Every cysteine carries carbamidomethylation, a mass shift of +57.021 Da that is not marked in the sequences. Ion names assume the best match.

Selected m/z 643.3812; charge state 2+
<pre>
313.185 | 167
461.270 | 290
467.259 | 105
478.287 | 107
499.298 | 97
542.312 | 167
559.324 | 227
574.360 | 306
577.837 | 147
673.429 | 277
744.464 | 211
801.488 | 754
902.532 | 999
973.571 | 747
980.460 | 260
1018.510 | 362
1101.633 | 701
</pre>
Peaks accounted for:
y10: 902.532
y9: 801.488
y11: 973.571
y13: 1101.633
y6: 574.360
y5: 461.270
y7: 673.429
y8: 744.464
b4: 313.185
y13-H2O++: 542.312
y14-H2O++: 577.837
y11-H2O++: 478.287
b6-H2O: 467.259
First choice: LAGAATGAVLSAVGK - confident, 99%
Calculated monoisotopic mass: 1284.7402 Da; Error: +6.0 ppm; Cleavages seen: 8 of 14; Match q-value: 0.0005; From protein: Outer envelope pore protein 16-1, chloroplastic (OEP161, Q9ZV24); Residues: 105-119; Protein's organism: Arabidopsis thaliana; Precursor neutral mass: 1284.748 Da; Peptide ends: one end was not made by the enzyme; Residues whose order the peaks leave open: L1-A2, G3-A4, S11-K15

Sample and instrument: The sample was prepared from Arabidopsis thaliana. The study asks how loss of ABC1 atypical kinases changes the protein composition of chloroplast plastoglobules and thylakoids in Arabidopsis. Wild type and null mutants abc1k1, abc1k3 and abc1k6 were grown on soil, and plastoglobule and thylakoid proteins were separated on two gels (biological replicates). Each lane was cut into gel slices and analysed by label-free LC-MS/MS. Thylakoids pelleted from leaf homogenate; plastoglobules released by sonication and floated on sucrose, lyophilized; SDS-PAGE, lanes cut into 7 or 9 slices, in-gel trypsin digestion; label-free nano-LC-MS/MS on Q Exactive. The sample: strain: Col-0; time: 2.5 weeks growth; medium: soil, 16 hour photoperiod. Digestion: trypsin. Instrument used: Q Exactive.